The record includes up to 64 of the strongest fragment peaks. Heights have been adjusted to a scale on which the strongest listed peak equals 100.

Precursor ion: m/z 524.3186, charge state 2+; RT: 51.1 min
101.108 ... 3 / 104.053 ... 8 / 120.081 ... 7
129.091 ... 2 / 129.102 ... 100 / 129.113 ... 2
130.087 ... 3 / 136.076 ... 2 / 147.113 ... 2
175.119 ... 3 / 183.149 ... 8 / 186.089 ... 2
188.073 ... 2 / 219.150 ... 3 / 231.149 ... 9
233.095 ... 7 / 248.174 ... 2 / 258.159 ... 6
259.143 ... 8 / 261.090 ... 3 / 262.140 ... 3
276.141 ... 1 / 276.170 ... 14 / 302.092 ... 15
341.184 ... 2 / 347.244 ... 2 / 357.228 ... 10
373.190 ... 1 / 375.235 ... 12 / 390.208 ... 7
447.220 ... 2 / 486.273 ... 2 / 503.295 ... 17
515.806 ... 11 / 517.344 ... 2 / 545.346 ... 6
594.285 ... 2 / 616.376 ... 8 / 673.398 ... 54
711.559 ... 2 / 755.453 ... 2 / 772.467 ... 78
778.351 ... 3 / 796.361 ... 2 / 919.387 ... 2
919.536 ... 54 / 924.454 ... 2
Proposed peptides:
  KFVGIITNR, 0.99
Modified residues: none | Error: -1.0 ppm | Intensity explained: 61% | Bond coverage: 7 of 8 | Neutral mass: 1046.623 Da
Assignments:
101.108 ... 3 <a1> / 104.053 ... 8 <unassigned> / 120.081 ... 7 <imm(F)>
129.091 ... 2 <unassigned> / 129.102 ... 100 <unassigned> / 129.113 ... 2 <imm(R)>
130.087 ... 3 <unassigned> / 136.076 ... 2 <unassigned> / 147.113 ... 2 <unassigned>
175.119 ... 3 <y1> / 183.149 ... 8 <unassigned> / 186.089 ... 2 <unassigned>
188.073 ... 2 <unassigned> / 219.150 ... 3 <unassigned> / 231.149 ... 9 <unassigned>
233.095 ... 7 <unassigned> / 248.174 ... 2 <a2> / 258.159 ... 6 <b2-H2O>
259.143 ... 8 <b2-NH3> / 261.090 ... 3 <unassigned> / 262.140 ... 3 <unassigned>
276.141 ... 1 <unassigned> / 276.170 ... 14 <b2> / 302.092 ... 15 <unassigned>
341.184 ... 2 <unassigned> / 347.244 ... 2 <a3> / 357.228 ... 10 <b3-H2O>
373.190 ... 1 <unassigned> / 375.235 ... 12 <b3> / 390.208 ... 7 <y3>
447.220 ... 2 <unassigned> / 486.273 ... 2 <unassigned> / 503.295 ... 17 <y4>
515.806 ... 11 <prec-NH3++> / 517.344 ... 2 <unassigned> / 545.346 ... 6 <b5>
594.285 ... 2 <unassigned> / 616.376 ... 8 <y5> / 673.398 ... 54 <y6>
711.559 ... 2 <unassigned> / 755.453 ... 2 <unassigned> / 772.467 ... 78 <y7>
778.351 ... 3 <unassigned> / 796.361 ... 2 <unassigned> / 919.387 ... 2 <unassigned>
919.536 ... 54 <y8> / 924.454 ... 2 <unassigned>

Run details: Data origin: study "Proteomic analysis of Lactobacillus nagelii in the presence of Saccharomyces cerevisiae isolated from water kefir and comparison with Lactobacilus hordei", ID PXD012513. The enzyme used for digestion was trypsin. The spectra come from Q Exactive HF, and fragmentation was by HCD.